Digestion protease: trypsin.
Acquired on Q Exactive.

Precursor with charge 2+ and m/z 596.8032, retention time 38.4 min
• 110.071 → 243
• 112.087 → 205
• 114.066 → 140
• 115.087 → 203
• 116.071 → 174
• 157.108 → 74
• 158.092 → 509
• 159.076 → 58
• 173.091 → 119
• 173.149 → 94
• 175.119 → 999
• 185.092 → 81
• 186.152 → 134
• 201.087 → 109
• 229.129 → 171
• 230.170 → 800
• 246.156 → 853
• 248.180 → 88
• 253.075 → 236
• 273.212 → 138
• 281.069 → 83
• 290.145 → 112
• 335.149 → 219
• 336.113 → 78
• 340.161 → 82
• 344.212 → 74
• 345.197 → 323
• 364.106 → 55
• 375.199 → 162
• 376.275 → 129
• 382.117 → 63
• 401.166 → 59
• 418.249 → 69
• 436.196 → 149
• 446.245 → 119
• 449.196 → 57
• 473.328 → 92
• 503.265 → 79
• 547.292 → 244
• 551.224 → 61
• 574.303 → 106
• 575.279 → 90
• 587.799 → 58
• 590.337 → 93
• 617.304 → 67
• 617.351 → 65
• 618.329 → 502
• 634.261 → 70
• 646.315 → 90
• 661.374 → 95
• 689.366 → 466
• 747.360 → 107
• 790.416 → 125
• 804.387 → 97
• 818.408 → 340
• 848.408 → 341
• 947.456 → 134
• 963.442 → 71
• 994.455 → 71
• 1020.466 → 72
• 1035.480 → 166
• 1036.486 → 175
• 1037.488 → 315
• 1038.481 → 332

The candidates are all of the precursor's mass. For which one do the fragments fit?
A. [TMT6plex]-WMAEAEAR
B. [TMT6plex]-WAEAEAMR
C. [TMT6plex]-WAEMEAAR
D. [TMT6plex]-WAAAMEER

Answer: A
Ion types: b and y; matched: 9 for A, 1 for B, 4 for C and 1 for D.

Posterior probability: 0.99
Assignments: {"y1": 175.119, "y2": 246.156, "intact tag": 230.170, "y1-NH3": 158.092, "b3": 618.329, "b5": 818.408, "b2": 547.292, "immonium R-NH3": 112.087, "y2-NH3": 229.129, "y3": 375.199, "b6": 947.456, "a5": 790.416, "a3": 590.337, "y5": 575.279, "y6": 646.315, "y1-H2O": 157.108, "int. AEAE": 401.166, "parent-H2O(2+)": 587.799}